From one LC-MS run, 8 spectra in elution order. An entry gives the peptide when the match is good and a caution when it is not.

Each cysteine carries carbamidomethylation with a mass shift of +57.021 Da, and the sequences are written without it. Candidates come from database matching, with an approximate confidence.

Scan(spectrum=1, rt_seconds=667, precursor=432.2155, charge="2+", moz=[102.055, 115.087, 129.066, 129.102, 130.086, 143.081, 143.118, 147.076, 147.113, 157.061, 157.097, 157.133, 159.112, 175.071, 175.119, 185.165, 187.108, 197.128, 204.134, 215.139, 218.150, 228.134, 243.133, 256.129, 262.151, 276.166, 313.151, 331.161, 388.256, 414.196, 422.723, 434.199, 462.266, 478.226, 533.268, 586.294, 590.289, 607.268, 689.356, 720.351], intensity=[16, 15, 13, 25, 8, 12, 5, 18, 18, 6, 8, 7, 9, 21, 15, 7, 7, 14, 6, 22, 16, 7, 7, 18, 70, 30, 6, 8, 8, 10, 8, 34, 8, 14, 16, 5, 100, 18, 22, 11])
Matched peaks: {"147.113": "y1", "218.150": "y2", "129.102": "y1-H2O", "130.086": "y1-NH3", "102.055": "immonium E"}
Candidates:
#1 KESWDAK (confidence 0.35)
#2 AALESDTR via the M+1 peak (confidence 0.10)
#3 TAASVGDSR (confidence 0.05)
#4 none of these (confidence 0.50)
More than one sequence is compatible with the scan.

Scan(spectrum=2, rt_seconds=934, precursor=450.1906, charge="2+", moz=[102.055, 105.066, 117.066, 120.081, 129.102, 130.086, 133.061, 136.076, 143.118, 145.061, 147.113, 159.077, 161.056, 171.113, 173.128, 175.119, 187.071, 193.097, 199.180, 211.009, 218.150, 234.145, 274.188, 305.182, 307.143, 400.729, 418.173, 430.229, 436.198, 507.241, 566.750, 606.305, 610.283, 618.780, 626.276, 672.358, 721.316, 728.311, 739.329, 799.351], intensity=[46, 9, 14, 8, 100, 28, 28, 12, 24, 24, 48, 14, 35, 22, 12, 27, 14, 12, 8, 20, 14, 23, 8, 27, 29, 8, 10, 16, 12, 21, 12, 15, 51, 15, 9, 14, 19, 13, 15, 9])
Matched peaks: -
Candidates: unassigned

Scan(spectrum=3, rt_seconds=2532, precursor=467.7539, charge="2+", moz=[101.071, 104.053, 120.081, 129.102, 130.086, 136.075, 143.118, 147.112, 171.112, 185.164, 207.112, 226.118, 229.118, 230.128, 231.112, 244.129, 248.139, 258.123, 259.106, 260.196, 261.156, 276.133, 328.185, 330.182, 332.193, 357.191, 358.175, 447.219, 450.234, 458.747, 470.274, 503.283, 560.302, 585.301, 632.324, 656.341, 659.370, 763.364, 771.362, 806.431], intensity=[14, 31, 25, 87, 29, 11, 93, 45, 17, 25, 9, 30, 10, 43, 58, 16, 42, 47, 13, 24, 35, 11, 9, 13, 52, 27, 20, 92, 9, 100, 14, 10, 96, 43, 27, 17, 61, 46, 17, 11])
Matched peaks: {"147.112": "y1", "261.156": "y2", "332.193": "y3", "447.219": "y4", "560.302": "y5", "659.370": "y6", "806.431": "y7", "276.133": "b2", "129.102": "y1-H2O", "130.086": "y1-NH3", "244.129": "y2-NH3", "258.123": "b2-H2O", "259.106": "b2-NH3", "357.191": "b3-H2O", "358.175": "b3-NH3", "470.274": "b4-H2O", "585.301": "b5-H2O", "656.341": "b6-H2O", "771.362": "b7-NH3", "101.071": "a1", "248.139": "a2", "458.747": "prec-H2O²⁺", "229.118": "int(ID)", "328.185": "int(VID)", "120.081": "immonium F"}
Candidates:
#1 QFVIDANK (confidence 0.99)
Explained intensity: 68% | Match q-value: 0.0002

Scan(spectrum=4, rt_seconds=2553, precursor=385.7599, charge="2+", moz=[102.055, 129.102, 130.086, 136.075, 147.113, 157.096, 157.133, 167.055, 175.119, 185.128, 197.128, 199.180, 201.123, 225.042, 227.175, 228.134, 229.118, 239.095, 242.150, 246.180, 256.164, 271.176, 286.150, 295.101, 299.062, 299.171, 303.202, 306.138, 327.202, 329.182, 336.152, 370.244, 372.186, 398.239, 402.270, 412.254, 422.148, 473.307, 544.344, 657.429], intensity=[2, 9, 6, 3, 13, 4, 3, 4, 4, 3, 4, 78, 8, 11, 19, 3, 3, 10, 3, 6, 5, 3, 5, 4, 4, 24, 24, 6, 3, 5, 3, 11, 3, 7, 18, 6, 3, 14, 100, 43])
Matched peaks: {"147.113": "y1", "246.180": "y2", "303.202": "y3", "402.270": "y4", "473.307": "y5", "544.344": "y6", "657.429": "y7", "227.175": "b2", "129.102": "y1-H2O", "130.086": "y1-NH3", "199.180": "a2", "157.096": "int(VG)", "157.133": "int(LA-CO)", "185.128": "int(LA)", "228.134": "int(AVG)", "242.150": "int(AAV)", "256.164": "int(LAA)", "299.171": "int(AAVG)", "327.202": "int(AVGV)"}
Candidates:
#1 ILAAVGVK (confidence 0.99)
Explained intensity: 78% | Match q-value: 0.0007

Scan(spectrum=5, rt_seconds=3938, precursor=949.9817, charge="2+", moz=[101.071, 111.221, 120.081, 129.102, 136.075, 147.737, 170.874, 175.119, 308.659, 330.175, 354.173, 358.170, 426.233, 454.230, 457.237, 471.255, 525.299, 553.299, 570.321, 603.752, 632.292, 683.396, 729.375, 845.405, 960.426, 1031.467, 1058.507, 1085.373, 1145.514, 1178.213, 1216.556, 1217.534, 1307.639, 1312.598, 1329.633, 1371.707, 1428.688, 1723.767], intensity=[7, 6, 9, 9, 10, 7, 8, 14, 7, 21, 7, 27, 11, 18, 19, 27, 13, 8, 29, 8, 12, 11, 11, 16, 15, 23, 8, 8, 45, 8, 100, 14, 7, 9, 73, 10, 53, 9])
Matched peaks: {"175.119": "y1", "632.292": "y5", "845.405": "y7", "960.426": "y8", "1031.467": "y9", "1145.514": "y10", "1216.556": "y11", "1329.633": "y12", "1428.688": "y13", "471.255": "b5", "570.321": "b6", "683.396": "b7", "358.170": "y3-NH3", "1312.598": "y12-NH3", "354.173": "b4-H2O", "454.230": "b5-NH3", "553.299": "b6-NH3", "101.071": "immonium Q"}
Candidates:
#1 IGSNVVIANADNVQEAER (confidence 0.99)
Explained intensity: 71% | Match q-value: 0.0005

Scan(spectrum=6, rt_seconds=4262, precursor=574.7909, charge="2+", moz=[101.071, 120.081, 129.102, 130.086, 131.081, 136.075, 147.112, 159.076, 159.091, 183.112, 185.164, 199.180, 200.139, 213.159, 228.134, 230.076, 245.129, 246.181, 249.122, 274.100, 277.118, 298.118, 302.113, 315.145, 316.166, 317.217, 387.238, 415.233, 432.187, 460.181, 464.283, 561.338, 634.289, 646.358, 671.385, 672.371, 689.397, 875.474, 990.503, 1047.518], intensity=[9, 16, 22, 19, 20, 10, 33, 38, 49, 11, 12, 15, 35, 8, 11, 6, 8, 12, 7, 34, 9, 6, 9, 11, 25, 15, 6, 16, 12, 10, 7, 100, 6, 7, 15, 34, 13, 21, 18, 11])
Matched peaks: {"147.112": "y1", "246.181": "y2", "317.217": "y3", "464.283": "y4", "561.338": "y5", "689.397": "y6", "875.474": "y7", "990.503": "y8", "1047.518": "y9", "159.076": "b2", "274.100": "b3", "460.181": "b4", "129.102": "y1-H2O", "130.086": "y1-NH3", "672.371": "y6-NH3", "131.081": "a2", "432.187": "a4", "245.129": "int(PF)", "302.113": "int(DW)", "315.145": "int(WQ)", "316.166": "int(PFA)", "415.233": "int(PFAV)", "101.071": "immonium Q", "120.081": "immonium F", "159.091": "immonium W"}
Candidates:
#1 TGDWQPFAVK (confidence 0.99)
Explained intensity: 78% | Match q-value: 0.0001

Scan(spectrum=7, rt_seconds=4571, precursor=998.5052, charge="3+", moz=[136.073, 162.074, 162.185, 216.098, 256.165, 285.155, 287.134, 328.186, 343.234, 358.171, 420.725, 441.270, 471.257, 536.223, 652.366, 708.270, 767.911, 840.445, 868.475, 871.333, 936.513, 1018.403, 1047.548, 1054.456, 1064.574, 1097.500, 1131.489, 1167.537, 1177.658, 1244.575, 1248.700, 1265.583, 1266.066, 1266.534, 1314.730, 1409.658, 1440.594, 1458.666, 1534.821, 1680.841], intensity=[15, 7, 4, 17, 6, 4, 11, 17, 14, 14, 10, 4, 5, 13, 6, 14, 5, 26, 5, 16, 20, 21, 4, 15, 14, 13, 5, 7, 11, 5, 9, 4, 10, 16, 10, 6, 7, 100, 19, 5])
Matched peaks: -
Candidates: unknown

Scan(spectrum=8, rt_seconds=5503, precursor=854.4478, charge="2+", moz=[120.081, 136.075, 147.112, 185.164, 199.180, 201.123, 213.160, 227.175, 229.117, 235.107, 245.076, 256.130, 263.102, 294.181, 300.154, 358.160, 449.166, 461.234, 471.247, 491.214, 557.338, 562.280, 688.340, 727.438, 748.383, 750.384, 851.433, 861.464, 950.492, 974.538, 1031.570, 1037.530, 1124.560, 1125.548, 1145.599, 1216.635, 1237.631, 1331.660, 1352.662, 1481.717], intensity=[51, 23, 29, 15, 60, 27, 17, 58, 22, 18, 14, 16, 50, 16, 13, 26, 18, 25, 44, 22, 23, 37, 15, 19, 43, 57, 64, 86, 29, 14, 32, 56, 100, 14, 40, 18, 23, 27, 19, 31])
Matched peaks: {"147.112": "y1", "294.181": "y2", "750.384": "y6", "851.433": "y7", "950.492": "y8", "1037.530": "y9", "1124.560": "y10", "1237.631": "y11", "1352.662": "y12", "1481.717": "y13", "227.175": "b2", "471.247": "b4", "199.180": "a2", "201.123": "int(LS)", "229.117": "int(DL)", "245.076": "int(ED)", "358.160": "int(LED)", "120.081": "immonium F"}
Candidates:
#1 LLEDLSSVTPMEVFK (confidence 0.99)
Explained intensity: 55% | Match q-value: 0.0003

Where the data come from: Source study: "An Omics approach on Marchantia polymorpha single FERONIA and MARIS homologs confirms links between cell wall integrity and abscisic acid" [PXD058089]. This sample is of Marchantia polymorpha origin. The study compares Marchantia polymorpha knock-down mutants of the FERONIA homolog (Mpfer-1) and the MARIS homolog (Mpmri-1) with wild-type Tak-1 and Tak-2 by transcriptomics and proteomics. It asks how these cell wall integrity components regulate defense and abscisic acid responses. Experimental condition: run type: fraction series; material: thallus with rhizoids; pooled conditions: Tak-1, Tak-2, Mpfer-1, Mpmri-1; extract: strong cation exchange fractionation; fraction: SCX fraction 5. enzyme=trypsin. Instrument = Q Exactive Plus; fragmentation = HCD.